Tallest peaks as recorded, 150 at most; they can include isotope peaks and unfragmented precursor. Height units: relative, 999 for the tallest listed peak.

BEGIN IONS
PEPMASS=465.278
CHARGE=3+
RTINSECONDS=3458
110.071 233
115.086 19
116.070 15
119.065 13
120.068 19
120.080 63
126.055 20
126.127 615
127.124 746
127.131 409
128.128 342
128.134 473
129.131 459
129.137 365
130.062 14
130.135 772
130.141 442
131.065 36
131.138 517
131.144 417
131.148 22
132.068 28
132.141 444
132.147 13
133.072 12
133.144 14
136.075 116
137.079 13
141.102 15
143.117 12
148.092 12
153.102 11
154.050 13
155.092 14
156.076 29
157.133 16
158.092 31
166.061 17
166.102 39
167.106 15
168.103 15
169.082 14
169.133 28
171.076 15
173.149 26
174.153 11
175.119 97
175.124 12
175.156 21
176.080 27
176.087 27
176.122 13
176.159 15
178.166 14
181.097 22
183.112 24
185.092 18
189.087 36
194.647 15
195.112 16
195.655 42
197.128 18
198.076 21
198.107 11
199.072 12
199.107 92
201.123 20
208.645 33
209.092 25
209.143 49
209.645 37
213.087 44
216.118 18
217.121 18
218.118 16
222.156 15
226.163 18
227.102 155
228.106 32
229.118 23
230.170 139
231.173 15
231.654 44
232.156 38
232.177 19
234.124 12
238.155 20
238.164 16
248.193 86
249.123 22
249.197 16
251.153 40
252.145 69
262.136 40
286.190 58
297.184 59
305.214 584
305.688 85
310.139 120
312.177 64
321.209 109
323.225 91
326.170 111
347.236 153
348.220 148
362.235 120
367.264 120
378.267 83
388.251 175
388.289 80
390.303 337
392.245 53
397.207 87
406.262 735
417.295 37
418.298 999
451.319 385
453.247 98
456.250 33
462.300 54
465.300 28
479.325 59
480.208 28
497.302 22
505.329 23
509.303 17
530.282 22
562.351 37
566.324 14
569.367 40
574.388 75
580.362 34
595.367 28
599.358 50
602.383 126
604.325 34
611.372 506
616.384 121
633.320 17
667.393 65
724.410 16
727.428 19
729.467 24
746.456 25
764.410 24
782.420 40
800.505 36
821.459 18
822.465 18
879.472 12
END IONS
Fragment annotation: 451.319 -> y1+; 226.163 -> y1++; 580.362 -> y2+; 667.393 -> y3+; 782.420 -> y4+; 879.472 -> y5+; 418.298 -> b1+; 727.428 -> b4+; 562.351 -> y2-H2O+; 764.410 -> y4-H2O+; 390.303 -> a1+; 310.139 -> int. PPD; 305.214 -> intact tag; 126.127 -> reporter ion; 127.124 -> reporter ion; 127.131 -> reporter ion; 128.128 -> reporter ion; 128.134 -> reporter ion; 129.131 -> reporter ion; 129.137 -> reporter ion; 130.135 -> reporter ion; 130.141 -> reporter ion; 131.138 -> reporter ion; 131.144 -> reporter ion; 131.148 -> reporter ion; 132.141 -> reporter ion; 132.147 -> reporter ion; 133.144 -> reporter ion
Candidate sequences: {"[+304.2071]-IPPDSEK[+304.2071]": "moderate", "[+304.2071]-LPPDSEK[+304.2071]": "very low"}
Leucine and isoleucine cannot be told apart here.

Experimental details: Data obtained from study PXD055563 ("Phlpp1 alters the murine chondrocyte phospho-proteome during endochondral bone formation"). This sample is of Mus musculus origin. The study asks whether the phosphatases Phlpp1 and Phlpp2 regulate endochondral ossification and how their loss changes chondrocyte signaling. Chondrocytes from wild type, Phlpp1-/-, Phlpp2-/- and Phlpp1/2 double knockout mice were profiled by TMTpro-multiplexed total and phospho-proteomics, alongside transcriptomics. Conditions of this sample: material: chondrocytes; extract: total protein (unenriched); fraction: 02. Proteolysis was carried out with trypsin. Instrument = Orbitrap Fusion Lumos.